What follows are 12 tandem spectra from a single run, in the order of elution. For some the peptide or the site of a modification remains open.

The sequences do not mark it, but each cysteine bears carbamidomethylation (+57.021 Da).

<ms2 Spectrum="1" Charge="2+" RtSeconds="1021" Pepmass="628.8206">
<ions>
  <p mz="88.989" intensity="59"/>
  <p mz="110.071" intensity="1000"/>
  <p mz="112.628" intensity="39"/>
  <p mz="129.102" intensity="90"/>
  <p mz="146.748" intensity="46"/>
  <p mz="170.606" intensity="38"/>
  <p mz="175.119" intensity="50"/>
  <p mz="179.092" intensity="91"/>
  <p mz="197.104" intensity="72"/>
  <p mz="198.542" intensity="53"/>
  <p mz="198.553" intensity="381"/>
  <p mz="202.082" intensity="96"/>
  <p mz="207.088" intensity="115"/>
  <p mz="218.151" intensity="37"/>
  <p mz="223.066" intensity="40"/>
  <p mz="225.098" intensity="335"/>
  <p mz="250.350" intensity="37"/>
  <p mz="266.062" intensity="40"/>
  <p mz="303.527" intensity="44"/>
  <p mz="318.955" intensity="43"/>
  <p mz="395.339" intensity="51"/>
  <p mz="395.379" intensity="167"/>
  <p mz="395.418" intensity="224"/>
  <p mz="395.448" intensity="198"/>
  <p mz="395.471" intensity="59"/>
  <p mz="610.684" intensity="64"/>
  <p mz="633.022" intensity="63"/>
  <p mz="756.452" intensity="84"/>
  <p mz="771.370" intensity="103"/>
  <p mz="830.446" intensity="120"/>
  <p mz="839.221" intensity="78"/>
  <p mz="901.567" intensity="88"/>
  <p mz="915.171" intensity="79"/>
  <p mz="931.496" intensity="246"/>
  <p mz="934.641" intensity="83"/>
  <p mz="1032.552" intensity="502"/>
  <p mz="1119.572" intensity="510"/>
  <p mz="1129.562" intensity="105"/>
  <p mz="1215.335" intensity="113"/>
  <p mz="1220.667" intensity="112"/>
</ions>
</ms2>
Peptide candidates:
  HSTTSQAIQAGR, 90%
Peak labels: 110.07 imm H | 175.12 y1 | 197.10 a2 | 207.09 b2-H2O | 225.10 b2 | 830.45 y8 | 931.50 y9 | 1032.55 y10 | 1119.57 y11

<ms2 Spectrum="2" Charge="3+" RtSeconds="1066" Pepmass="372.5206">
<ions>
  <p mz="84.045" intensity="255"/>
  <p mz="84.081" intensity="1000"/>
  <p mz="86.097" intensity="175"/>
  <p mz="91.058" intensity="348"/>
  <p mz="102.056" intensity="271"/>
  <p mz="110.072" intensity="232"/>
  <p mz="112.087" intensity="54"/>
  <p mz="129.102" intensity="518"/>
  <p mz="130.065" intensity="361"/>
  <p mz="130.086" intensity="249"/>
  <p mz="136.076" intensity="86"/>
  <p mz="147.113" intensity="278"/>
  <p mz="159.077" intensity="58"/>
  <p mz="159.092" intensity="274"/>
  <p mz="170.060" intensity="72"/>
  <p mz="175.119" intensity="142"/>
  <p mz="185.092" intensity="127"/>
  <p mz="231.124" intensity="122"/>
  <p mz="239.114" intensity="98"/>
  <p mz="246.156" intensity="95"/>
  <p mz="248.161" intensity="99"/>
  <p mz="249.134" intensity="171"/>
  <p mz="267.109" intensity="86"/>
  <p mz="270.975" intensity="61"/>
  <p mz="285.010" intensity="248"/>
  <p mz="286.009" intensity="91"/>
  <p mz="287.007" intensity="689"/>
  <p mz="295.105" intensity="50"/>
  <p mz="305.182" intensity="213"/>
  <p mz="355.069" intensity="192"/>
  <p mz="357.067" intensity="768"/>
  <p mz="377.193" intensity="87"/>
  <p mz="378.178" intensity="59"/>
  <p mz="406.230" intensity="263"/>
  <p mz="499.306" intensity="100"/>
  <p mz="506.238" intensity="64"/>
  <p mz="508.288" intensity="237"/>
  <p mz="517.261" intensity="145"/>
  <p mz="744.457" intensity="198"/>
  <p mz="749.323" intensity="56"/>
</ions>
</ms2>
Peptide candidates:
  KHEWETGTK, 99%
Peak labels: 84.05 imm E-H2O | 84.08 imm K-NH3 | 102.06 imm E | 110.07 imm H | 129.10 y1-H2O | 130.09 y1-NH3 | 147.11 y1 | 159.09 imm W | 248.16 y2 | 249.13 b2-NH3 | 305.18 y3 | 377.19 b3-H2O | 378.18 b3-NH3 | 406.23 y4 | 517.26 y5-H2O

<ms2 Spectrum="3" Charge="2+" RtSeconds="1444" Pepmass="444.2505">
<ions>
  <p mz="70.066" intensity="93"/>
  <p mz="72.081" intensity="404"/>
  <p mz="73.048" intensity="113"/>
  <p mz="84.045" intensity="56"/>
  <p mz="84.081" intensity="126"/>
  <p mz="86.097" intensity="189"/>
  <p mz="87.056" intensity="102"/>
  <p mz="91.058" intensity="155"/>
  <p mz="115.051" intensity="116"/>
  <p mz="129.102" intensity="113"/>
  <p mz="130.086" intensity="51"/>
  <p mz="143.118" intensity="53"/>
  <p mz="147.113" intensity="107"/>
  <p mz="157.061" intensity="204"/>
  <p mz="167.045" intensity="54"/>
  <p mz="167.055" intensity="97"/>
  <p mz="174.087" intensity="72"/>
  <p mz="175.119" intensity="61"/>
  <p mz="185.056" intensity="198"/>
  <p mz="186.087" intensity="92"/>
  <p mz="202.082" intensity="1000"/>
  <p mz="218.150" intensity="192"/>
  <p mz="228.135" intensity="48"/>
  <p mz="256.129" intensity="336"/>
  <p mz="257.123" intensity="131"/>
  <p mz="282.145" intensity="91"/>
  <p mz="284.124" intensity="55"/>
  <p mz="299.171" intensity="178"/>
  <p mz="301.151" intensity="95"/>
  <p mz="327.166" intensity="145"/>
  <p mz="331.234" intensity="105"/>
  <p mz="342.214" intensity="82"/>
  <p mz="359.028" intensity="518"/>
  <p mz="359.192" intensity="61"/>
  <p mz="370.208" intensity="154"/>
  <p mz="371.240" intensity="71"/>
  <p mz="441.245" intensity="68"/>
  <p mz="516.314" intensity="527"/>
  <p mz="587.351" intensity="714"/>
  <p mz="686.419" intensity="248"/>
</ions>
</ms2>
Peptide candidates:
  SNVAANLAK, 99%
Peak labels: 72.08 imm V | 84.08 imm K-NH3 | 86.10 imm L/I | 87.06 imm N | 129.10 y1-H2O | 130.09 y1-NH3 | 147.11 y1 | 174.09 a2 | 185.06 b2-NH3 | 186.09 internal AN | 202.08 b2 | 218.15 y2 | 228.14 internal NL | 257.12 internal AAN | 284.12 b3-NH3 | 299.17 internal ANL | 301.15 b3 | 331.23 y3 | 370.21 internal AANL | 516.31 y5 | 587.35 y6 | 686.42 y7

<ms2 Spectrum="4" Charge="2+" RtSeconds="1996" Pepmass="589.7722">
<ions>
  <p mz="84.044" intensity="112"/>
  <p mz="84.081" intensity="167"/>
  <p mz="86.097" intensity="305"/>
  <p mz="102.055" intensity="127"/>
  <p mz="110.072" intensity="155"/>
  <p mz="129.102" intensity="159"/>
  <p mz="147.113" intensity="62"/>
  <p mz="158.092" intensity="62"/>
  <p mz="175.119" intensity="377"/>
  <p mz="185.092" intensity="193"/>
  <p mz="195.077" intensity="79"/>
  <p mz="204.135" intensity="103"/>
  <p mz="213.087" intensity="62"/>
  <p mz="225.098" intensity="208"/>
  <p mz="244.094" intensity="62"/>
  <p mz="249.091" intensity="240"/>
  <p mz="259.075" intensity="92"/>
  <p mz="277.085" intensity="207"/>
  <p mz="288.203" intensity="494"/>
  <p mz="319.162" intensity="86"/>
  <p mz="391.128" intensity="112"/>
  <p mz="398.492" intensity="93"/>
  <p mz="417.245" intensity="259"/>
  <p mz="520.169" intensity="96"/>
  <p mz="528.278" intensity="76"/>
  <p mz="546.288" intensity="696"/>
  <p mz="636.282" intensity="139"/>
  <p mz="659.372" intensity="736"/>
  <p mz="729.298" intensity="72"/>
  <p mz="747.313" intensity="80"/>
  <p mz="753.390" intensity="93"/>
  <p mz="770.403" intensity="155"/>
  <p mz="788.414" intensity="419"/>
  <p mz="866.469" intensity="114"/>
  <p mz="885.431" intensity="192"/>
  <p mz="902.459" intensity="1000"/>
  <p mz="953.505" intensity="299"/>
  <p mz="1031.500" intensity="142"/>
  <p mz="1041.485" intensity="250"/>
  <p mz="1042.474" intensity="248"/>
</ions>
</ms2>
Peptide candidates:
  M(ox)ENEIEEIR, 99%
Peak labels: 84.04 imm E-H2O | 86.10 imm L/I | 102.06 imm E | 158.09 y1-NH3 | 175.12 y1 | 213.09 b2-CH4SO | 244.09 internal EN | 249.09 a2 | 259.08 b2-H2O | 277.09 b2 | 288.20 y2 | 391.13 b3 | 417.25 y3 | 520.17 b4 | 528.28 y4-H2O | 546.29 y4 | 659.37 y5 | 770.40 y6-H2O | 788.41 y6 | 885.43 y7-NH3 | 902.46 y7 | 1031.50 y8

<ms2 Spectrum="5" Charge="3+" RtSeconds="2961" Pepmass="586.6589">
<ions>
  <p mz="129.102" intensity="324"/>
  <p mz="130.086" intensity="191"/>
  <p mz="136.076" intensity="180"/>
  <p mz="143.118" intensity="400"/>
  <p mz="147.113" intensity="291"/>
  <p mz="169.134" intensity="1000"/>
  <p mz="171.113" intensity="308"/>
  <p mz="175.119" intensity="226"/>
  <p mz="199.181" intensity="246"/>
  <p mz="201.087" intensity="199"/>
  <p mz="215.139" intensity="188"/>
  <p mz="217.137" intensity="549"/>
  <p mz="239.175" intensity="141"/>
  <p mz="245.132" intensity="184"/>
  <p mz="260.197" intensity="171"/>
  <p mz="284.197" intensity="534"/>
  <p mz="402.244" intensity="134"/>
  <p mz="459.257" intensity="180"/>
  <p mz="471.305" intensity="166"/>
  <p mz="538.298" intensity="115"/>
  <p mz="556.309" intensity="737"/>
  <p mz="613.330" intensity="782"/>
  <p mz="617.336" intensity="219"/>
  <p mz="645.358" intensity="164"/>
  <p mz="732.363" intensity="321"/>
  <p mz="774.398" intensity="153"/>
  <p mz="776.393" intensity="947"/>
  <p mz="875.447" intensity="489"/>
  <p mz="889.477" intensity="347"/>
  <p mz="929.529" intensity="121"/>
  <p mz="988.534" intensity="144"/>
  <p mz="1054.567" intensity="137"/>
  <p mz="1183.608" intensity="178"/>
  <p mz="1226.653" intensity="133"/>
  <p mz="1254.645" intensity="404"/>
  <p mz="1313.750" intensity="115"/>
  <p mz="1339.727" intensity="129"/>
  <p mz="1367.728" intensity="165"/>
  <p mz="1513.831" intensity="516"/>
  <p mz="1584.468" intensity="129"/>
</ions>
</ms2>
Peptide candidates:
  LMAEISALRQENAALK, 90%
Peak labels: 129.10 y1-H2O | 130.09 y1-NH3 | 147.11 y1 | 217.14 a2 | 245.13 b2 | 260.20 y2 | 645.36 y6 | 1313.75 y12 | 1513.83 y14

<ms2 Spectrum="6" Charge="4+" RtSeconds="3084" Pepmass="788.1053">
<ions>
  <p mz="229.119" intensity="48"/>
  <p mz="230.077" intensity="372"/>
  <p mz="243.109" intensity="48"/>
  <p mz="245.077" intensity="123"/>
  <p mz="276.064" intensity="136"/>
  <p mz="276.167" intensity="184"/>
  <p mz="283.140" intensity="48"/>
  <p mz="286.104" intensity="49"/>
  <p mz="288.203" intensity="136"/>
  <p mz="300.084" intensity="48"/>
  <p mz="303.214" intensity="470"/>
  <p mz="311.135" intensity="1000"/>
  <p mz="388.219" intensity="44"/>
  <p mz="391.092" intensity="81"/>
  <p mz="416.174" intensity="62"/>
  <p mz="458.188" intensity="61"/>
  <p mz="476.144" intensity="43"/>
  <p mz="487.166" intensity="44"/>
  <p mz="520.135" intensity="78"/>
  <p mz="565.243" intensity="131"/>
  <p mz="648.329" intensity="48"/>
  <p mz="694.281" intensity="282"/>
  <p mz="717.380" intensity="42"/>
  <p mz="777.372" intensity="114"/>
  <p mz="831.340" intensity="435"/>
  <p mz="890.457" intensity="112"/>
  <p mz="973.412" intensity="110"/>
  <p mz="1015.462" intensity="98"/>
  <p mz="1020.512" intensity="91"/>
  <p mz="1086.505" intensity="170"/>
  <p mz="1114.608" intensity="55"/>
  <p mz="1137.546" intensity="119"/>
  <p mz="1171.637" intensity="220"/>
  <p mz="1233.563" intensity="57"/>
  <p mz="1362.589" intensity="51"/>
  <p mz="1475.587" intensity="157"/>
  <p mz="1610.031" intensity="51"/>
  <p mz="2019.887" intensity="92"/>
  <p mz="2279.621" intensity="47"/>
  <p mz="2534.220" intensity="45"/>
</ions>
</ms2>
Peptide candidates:
  (pyro)-QAQIDCDEAQETLQEQM(ox)NKLEETDKR, 60%
Peak labels: 283.14 a3 | 303.21 y2 | 311.14 b3 | 391.09 internal DCD | 458.19 internal EAQE | 476.14 internal CDEA | 520.14 internal DCDE | 648.33 y5 | 777.37 y6 | 890.46 y7
Probable co-eluting peptide: NAGYGGLNLSIEGPSK/2 at m/z 788.90, with 243.11 b3 | 388.22 y4 | 717.38 y7 | 1114.61 y11 | 1171.64 y12

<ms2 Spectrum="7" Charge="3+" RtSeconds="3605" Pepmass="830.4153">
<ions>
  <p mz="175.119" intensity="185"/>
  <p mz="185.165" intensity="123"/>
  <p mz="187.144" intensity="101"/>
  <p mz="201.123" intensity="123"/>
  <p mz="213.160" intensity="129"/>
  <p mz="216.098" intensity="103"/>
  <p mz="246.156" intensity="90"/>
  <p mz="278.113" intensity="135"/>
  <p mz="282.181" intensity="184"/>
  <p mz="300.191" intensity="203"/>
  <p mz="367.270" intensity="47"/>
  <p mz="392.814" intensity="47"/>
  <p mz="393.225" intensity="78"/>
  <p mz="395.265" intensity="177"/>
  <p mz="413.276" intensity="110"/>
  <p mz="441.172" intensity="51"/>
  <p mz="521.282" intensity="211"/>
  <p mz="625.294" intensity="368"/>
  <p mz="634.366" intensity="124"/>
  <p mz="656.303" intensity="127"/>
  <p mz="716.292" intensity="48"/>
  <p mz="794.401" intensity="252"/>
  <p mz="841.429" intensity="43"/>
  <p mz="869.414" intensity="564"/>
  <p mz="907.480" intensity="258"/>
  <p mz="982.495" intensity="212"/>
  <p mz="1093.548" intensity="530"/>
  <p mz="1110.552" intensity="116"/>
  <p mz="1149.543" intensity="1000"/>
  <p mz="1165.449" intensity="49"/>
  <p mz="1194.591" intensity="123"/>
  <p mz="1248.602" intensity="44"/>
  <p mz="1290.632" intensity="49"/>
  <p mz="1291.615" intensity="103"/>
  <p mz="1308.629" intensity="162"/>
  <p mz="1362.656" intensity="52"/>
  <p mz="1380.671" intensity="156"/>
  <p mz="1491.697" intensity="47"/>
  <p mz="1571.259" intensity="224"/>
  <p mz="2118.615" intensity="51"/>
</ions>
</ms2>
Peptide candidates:
  ALSHTDPFIQANTGELCIQFAR, 99%
Peak labels: 175.12 y1 | 201.12 internal LS | 216.10 internal NT | 246.16 y2 | 393.23 y3 | 441.17 internal SHTD | 521.28 y4 | 625.29 b6 | 634.37 y5 | 794.40 y6 | 869.41 b8 | 907.48 y7 | 982.50 b9 | 1093.55 y9 | 1110.55 b10 | 1149.54 b21-NH3++ | 1194.59 y10 | 1290.63 y11-H2O | 1291.62 y11-NH3 | 1308.63 y11 | 1362.66 y12-NH3

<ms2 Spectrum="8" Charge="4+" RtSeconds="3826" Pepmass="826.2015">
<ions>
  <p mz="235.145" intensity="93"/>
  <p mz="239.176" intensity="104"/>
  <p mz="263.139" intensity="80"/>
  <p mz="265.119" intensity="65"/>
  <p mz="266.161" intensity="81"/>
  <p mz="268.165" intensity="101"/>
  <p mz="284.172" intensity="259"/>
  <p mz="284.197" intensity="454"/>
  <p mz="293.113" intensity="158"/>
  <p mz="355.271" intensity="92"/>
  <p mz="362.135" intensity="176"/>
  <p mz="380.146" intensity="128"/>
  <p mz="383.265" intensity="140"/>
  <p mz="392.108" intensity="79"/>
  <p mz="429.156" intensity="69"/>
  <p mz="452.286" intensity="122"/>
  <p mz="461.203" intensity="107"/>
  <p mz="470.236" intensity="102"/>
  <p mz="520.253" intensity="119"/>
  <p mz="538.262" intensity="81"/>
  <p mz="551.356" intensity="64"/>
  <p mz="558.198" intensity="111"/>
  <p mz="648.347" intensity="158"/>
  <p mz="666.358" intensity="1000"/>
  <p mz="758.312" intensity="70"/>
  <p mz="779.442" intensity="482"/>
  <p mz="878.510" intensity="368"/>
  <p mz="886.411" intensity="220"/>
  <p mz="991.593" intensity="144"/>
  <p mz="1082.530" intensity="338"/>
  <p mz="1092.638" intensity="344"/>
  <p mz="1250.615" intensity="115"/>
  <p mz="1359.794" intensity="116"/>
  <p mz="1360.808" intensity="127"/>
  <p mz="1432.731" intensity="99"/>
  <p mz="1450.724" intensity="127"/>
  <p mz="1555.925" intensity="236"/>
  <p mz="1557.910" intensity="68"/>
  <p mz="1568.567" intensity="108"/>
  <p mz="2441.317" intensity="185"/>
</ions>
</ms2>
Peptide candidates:
  LAVVYESVPCGNESLKPVPAVTLVLPVADHK, 90%
Peak labels: 235.15 internal VY-CO | 263.14 internal VY | 265.12 internal YE-CO | 266.16 y2-H2O | 268.17 internal VPA | 284.17 y2 | 284.20 b3 | 293.11 internal YE | 355.27 a4 | 362.14 internal YES-H2O | 380.15 internal YES | 383.27 b4 | 429.16 internal PCGN | 470.24 y4 | 520.25 internal PVADH | 558.20 internal PCGNE | 648.35 y6-H2O | 666.36 y6 | 779.44 y7 | 878.51 y8 | 991.59 y9 | 1092.64 y10 | 1359.79 y13 | 1360.81 y13 isotope | 1555.93 y15 | 2441.32 y23

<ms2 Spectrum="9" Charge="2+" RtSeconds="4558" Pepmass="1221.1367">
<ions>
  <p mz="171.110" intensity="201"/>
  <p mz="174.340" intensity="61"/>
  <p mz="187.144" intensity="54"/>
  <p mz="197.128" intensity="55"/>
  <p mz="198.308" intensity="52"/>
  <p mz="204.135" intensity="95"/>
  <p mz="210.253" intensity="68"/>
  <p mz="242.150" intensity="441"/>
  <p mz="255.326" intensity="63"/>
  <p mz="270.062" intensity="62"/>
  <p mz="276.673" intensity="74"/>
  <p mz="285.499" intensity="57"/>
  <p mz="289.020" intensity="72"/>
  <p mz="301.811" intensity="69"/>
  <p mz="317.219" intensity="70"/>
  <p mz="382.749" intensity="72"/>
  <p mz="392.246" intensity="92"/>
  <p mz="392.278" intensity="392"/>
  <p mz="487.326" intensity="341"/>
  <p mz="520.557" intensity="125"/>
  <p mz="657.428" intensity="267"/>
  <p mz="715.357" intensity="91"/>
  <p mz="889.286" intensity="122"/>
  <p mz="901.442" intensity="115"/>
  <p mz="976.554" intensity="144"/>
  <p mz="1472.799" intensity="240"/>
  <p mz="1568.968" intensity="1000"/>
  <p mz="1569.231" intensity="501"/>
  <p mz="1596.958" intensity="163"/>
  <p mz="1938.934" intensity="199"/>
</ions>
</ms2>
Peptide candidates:
  VAAIGDGGNDVGMIQASDLGLGLLGK, 90%
Peak labels: 171.11 b2 | 204.14 y2 | 242.15 b3 | 317.22 y3 | 487.33 y5 | 657.43 y7 | 1472.80 y15

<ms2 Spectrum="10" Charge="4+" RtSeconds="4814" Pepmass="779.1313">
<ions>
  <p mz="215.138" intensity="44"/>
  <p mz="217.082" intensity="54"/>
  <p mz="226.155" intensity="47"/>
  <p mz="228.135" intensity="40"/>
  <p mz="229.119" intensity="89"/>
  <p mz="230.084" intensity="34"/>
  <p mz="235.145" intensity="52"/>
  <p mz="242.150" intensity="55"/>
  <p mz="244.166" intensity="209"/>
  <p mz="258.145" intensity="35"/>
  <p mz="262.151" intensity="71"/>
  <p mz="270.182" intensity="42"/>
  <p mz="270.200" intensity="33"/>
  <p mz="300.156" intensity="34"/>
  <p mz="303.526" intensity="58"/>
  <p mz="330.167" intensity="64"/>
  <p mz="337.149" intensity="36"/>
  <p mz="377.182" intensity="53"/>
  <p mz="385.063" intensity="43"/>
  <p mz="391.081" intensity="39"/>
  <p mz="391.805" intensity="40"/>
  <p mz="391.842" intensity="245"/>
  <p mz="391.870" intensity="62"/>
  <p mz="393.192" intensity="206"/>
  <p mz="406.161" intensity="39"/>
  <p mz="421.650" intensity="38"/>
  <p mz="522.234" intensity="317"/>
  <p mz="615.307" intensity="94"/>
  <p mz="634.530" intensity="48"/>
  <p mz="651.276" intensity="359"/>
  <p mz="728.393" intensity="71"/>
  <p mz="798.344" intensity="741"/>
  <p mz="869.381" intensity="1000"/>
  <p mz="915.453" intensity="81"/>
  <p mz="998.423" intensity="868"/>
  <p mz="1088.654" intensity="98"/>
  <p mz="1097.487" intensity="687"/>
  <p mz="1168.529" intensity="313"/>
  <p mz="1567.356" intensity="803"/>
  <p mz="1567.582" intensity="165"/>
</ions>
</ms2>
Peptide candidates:
  AQSELSSATTELGKTEAQIAVEAFEEMSR, 90%
Peak labels: 217.08 internal SE | 229.12 internal VE | 242.15 internal QI | 262.15 y2 | 300.16 internal ELG | 330.17 internal SEL | 393.19 y3 | 406.16 internal FEE | 522.23 y4 | 651.28 y5 | 798.34 y6 | 869.38 y7 | 998.42 y8 | 1097.49 y9 | 1168.53 y10

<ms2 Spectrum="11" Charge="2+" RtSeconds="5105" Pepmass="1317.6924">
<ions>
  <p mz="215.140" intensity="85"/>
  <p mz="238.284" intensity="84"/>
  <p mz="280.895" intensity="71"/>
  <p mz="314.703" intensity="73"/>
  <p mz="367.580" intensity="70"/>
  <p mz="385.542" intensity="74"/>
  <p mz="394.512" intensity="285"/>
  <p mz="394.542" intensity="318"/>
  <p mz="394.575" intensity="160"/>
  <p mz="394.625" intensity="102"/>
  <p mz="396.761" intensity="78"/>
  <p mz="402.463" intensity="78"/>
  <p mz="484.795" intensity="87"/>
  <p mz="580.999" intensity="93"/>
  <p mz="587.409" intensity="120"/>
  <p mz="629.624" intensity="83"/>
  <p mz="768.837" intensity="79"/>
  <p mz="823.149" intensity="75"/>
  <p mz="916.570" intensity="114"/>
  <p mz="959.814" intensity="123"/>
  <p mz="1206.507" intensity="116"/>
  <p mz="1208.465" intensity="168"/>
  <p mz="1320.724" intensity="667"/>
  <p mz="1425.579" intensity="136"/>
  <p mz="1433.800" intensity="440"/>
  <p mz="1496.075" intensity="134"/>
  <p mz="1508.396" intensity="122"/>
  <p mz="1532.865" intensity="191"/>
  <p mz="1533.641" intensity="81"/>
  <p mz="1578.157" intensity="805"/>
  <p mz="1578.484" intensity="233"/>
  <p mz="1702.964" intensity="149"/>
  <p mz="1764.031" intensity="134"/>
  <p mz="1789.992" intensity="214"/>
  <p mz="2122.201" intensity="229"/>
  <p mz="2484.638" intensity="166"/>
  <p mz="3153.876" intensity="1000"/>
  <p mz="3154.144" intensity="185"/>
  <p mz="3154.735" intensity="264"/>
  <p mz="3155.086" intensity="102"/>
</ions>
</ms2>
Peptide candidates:
  SGTINGEDASGLVISSTESLETLLIK, 90%
Peak labels: 587.41 y5 | 916.57 y8 | 1320.72 y12 | 1433.80 y13 | 1532.87 y14 | 1702.96 y16 | 1789.99 y17

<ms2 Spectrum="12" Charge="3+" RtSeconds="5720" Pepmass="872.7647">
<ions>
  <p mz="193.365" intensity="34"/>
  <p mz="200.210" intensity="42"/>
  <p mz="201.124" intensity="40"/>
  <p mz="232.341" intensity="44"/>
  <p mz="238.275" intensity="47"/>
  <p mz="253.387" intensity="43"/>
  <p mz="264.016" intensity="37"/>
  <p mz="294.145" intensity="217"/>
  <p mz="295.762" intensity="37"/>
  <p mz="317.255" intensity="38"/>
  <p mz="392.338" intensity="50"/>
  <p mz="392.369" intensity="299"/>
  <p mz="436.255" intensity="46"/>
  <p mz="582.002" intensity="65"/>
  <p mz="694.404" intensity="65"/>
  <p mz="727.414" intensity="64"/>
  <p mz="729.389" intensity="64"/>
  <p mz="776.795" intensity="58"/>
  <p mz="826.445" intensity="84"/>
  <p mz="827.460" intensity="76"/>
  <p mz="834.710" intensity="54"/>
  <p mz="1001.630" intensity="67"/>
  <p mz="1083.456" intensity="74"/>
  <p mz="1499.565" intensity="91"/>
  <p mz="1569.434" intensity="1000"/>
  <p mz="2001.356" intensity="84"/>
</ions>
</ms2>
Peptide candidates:
  QLFYWDALGEFPEPPPPPIQFQ, 60%
Peak labels: 294.15 y2 | 729.39 y6 | 826.45 y7

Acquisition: The biological material was derived from Schistosoma mansoni. Protease for the digest: trypsin.